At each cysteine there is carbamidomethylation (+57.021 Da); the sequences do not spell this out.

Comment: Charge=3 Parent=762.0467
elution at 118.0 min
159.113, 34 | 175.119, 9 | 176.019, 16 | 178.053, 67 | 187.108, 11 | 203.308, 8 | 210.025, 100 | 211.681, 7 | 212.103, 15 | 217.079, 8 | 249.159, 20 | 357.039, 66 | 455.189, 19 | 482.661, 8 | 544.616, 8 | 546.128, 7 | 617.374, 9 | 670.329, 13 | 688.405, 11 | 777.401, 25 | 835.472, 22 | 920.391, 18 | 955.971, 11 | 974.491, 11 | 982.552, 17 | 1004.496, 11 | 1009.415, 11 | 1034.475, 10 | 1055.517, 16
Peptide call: LYPNQDPTMNQFFANSLKR
Confidence: 90%
PTMs: none
Formula: C102H154N28O30S
Order taken from the database: L1-Y2, N4-D6, P7-Q11, N15-K18
Interpreted peaks: 175.119 -> y1, 249.159 -> a2, 455.189 -> internal-PNQD, 617.374 -> y5, 688.405 -> y6, 777.401 -> y13 2+, 835.472 -> y7, 955.971 -> y16 2+, 982.552 -> y8, 1004.496 -> y17 2+, 1055.517 -> b18 2+

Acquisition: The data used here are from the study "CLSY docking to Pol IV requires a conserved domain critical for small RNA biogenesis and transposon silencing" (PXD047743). The sample material stems from Arabidopsis thaliana. Immunoprecipitation and mass spectrometry of Pol IV complexes from Arabidopsis flowers. NRPD1-3xFLAG variants (wild type, CYC to AAA, YPMF to AAAA) were expressed in nrpd1-3 mutants to test association with CLSY proteins. Non-transgenic wild type controls were used for CLSY IPs. Experimental condition: material: flowers, immunoprecipitated. The digest was prepared with trypsin. The mass spectrometer used for acquisition was Q Exactive.